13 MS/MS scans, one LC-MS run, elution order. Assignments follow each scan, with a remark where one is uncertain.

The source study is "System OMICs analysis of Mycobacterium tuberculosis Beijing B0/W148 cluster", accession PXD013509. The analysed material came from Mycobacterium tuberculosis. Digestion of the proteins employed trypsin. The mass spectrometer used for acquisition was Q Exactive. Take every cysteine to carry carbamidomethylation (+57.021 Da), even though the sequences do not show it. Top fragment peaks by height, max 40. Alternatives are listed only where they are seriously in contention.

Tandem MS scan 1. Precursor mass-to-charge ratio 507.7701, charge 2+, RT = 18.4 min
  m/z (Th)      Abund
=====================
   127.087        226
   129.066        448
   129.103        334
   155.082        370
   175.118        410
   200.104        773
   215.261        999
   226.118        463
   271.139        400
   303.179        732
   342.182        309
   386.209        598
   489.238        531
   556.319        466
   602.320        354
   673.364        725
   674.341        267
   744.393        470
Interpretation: GAAAAAIADGAR
Assignment confidence: 0.99
Close rivals: -
Calculated mass: 1013.5254 Da
Observed mass: 1013.526 Da
Fragment matches: 129.066 -> b2; 175.118 -> y1; 200.104 -> b3; 271.139 -> b4; 303.179 -> y3; 342.182 -> b5; 489.238 -> y5; 602.320 -> y6; 673.364 -> y7; 744.393 -> y8

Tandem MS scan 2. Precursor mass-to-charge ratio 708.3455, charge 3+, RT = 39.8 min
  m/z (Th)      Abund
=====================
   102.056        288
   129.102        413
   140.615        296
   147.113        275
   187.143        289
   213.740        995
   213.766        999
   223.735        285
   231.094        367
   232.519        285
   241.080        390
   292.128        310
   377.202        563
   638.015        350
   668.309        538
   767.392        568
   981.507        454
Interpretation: EEADVRNQAETLVYQTEK
Assignment confidence: 0.60
Close rivals: -
Observed mass: 2122.015 Da
Fragment matches: 102.056 -> a1; 129.102 -> y1-H2O; 147.113 -> y1; 231.094 -> a2; 241.080 -> b2-H2O; 377.202 -> y3; 767.392 -> y6; 981.507 -> y8

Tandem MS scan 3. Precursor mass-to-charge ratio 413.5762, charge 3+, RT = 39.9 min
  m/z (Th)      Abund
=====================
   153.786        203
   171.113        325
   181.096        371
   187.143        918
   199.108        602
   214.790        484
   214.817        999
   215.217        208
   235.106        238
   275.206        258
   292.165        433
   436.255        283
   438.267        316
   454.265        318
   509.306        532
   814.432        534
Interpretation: LPTIAAYAYKK
Assignment confidence: 0.90
Close rivals: -
Calculated mass: 1237.7071 Da
Observed mass: 1237.707 Da
Fragment matches: 275.206 -> y2; 438.267 -> y3; 454.265 -> internal PTIAA; 509.306 -> y4; 814.432 -> y7

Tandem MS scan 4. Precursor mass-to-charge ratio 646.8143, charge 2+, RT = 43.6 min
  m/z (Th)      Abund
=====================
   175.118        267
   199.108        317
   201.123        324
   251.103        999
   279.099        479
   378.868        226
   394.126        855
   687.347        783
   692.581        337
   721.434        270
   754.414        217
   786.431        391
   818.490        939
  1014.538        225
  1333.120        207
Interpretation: DYDLVGNNLGGR
Assignment confidence: 0.90
Close rivals: -
Calculated mass: 1291.6157 Da
Observed mass: 1291.614 Da
Fragment matches: 175.118 -> y1; 251.103 -> a2; 279.099 -> b2; 394.126 -> b3; 687.347 -> y7; 786.431 -> y8; 1014.538 -> y10

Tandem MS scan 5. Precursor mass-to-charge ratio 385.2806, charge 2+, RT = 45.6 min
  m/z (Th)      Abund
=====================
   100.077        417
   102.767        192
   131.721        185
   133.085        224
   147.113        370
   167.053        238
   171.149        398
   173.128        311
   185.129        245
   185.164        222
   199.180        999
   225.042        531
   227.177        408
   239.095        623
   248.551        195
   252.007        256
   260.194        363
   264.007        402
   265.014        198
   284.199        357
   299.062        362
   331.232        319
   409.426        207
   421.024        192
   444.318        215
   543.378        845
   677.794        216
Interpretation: LLVIALK
Assignment confidence: 0.98
Close rivals: -
Calculated mass: 768.5473 Da
Observed mass: 768.547 Da
Fragment matches: 147.113 -> y1; 199.180 -> a2; 227.177 -> b2; 260.194 -> y2; 284.199 -> internal VIA; 331.232 -> y3; 444.318 -> y4; 543.378 -> y5

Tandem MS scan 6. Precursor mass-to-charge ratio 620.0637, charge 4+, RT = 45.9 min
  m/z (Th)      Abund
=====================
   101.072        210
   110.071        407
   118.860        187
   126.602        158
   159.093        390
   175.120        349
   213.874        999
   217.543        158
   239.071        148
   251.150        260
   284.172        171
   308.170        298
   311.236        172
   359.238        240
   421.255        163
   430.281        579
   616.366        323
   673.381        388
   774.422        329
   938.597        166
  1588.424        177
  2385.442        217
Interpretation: AVHLKDDGMHGSDVIQTGWALAR
Assignment confidence: 0.90
Close rivals: -
Calculated mass: 2476.2281 Da
Observed mass: 2476.226 Da
Fragment matches: 101.072 -> Q immonium; 110.071 -> H immonium; 159.093 -> W immonium; 175.120 -> y1; 251.150 -> internal HL; 308.170 -> b3; 359.238 -> y3; 421.255 -> b4; 430.281 -> y4; 616.366 -> y5; 673.381 -> y6; 774.422 -> y7

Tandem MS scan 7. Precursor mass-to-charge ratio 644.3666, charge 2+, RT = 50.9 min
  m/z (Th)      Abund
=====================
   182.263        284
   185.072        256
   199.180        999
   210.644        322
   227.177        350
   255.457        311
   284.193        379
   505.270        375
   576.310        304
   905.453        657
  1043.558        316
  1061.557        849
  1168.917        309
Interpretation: ILGVDLTASAATR
Assignment confidence: 0.90
Close rivals: -
Calculated mass: 1286.7194 Da
Observed mass: 1286.719 Da
Fragment matches: 199.180 -> a2; 227.177 -> b2; 284.193 -> b3; 505.270 -> y5; 576.310 -> y6; 905.453 -> y9; 1043.558 -> y11-H2O; 1061.557 -> y11

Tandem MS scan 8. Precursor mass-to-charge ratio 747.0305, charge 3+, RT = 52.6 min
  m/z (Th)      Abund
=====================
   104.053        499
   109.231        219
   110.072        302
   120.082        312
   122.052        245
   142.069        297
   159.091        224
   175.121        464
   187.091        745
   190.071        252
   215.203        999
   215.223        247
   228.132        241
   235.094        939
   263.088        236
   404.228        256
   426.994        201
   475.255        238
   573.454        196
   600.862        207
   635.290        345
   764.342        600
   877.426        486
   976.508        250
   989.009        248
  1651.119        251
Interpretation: MMTGVGRPQFSAVLECASAAR
Assignment confidence: 0.90
Close rivals: -
Calculated mass: 2238.0708 Da
Observed mass: 2238.070 Da
Fragment matches: 104.053 -> M immonium; 120.082 -> F immonium; 175.121 -> y1; 235.094 -> a2; 263.088 -> b2; 404.228 -> y4; 764.342 -> y7; 877.426 -> y8; 989.009 -> y19++

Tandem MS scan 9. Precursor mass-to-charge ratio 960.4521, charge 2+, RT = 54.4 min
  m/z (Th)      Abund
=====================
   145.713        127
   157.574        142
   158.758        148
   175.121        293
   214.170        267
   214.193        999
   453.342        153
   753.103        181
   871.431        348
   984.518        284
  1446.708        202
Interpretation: TGDTVADFELPDQTGTPR
Assignment confidence: 0.60
Close rivals: -
Observed mass: 1918.890 Da
Fragment matches: 175.121 -> y1; 871.431 -> y8; 984.518 -> y9; 1446.708 -> y13

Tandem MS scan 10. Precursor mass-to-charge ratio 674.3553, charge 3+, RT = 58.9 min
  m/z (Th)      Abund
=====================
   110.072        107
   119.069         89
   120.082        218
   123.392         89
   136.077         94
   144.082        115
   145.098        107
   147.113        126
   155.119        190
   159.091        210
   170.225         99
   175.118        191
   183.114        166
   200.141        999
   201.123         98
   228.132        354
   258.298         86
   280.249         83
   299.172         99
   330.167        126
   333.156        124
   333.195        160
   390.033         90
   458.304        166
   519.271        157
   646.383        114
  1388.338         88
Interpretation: NLAFNLAGHVNHTIWWK
Assignment confidence: 0.90
Close rivals: -
Calculated mass: 2020.0431 Da
Observed mass: 2020.044 Da
Fragment matches: 110.072 -> H immonium; 120.082 -> F immonium; 147.113 -> y1; 159.091 -> W immonium; 200.141 -> a2; 228.132 -> b2; 299.172 -> b3; 333.156 -> internal AFN; 333.195 -> y2; 519.271 -> y3

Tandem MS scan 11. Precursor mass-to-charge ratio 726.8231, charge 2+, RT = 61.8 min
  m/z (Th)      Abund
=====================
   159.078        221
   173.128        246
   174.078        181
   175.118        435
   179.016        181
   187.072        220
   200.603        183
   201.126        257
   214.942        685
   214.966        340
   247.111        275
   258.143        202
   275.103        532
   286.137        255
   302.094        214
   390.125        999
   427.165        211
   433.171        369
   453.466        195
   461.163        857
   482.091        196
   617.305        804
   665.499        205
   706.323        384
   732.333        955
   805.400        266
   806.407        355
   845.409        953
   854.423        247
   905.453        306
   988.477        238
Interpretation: [Gln->pyro-Glu]-QYDAFIDAQENR
Assignment confidence: 0.99
Close rivals: -
Calculated mass: 1451.6317 Da
Observed mass: 1451.632 Da
Fragment matches: 175.118 -> y1; 187.072 -> internal DA; 247.111 -> a2; 275.103 -> b2; 390.125 -> b3; 433.171 -> a4; 461.163 -> b4; 617.305 -> y5; 732.333 -> y6; 845.409 -> y7

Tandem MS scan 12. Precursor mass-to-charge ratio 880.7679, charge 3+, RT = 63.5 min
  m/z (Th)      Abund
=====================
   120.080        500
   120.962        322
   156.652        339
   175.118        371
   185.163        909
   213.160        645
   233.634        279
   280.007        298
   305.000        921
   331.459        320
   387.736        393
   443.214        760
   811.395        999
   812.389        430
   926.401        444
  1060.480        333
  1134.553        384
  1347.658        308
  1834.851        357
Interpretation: IVTVDLHTDQIQGFFDGPVDHMR
Assignment confidence: 0.60
Close rivals: -
Observed mass: 2639.282 Da
Fragment matches: 120.080 -> F immonium; 175.118 -> y1; 185.163 -> a2; 213.160 -> b2; 443.214 -> y3; 811.395 -> y7; 926.401 -> y8

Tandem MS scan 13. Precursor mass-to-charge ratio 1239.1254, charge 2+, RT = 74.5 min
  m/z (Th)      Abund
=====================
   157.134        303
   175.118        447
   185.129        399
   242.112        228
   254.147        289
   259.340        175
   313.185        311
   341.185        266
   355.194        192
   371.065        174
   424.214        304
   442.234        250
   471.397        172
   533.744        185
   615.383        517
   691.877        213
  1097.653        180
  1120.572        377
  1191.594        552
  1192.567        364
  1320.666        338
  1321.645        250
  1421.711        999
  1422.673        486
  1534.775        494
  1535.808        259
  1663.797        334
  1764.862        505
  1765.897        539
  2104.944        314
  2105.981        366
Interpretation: ALSTPSGVTEITEANFEDEVIVR
Assignment confidence: 0.90
Close rivals: -
Calculated mass: 2476.2333 Da
Observed mass: 2476.236 Da
Fragment matches: 157.134 -> a2; 175.118 -> y1; 185.129 -> b2; 242.112 -> internal PSG; 254.147 -> b3-H2O; 341.185 -> internal PSGV; 355.194 -> b4-H2O; 615.383 -> y5; 1120.572 -> y9; 1191.594 -> y10; 1320.666 -> y11; 1421.711 -> y12; 1534.775 -> y13; 1663.797 -> y14; 1764.862 -> y15